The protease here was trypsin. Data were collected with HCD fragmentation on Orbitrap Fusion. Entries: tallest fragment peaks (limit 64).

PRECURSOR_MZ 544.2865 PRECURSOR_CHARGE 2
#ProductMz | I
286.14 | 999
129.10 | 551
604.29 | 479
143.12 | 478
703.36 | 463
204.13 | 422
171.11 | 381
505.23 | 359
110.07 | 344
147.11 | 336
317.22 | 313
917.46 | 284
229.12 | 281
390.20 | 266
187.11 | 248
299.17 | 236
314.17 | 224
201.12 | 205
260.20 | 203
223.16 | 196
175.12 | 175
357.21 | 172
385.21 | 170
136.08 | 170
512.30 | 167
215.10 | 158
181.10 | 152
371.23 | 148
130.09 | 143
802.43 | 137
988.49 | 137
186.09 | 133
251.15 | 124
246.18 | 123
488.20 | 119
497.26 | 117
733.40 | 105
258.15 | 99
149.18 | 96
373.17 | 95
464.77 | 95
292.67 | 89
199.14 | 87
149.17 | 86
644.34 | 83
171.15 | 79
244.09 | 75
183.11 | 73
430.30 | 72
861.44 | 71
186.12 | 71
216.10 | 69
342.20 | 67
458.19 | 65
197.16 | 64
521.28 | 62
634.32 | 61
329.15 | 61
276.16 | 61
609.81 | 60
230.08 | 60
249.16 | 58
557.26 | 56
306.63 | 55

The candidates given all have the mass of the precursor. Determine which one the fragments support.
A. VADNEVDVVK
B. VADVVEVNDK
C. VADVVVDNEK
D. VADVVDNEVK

C, peptide VADVVVDNEK. The counts of b and y ions that match are 7 for A, 9 for B, 12 for C and 10 for D.

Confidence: 99%
Fragment annotation: 147.11 y1+ +K, 276.16 y2+ +E, 390.20 y3+ +N, 505.23 y4+ +D, 604.29 y5+ +V, 703.36 y6+ +V, 802.43 y7+ +V, 917.46 y8+ +D, 988.49 y9+ +A, 171.11 b2+ +VA, 286.14 b3+ +D, 385.21 b4+ +V, 129.10 y1-H2O+, 130.09 y1-NH3+, 373.17 y3-NH3+, 488.20 y4-NH3+, 143.12 a2+, 258.15 a3+, 357.21 a4+, 171.15 int. VV-CO, 187.11 int. DV-CO, 199.14 int. VV, 215.10 int. DV, 216.10 int. NE-CO, 230.08 int. DN, 244.09 int. NE, 314.17 int. DVV, 329.15 int. VDN, 458.19 int. VDNE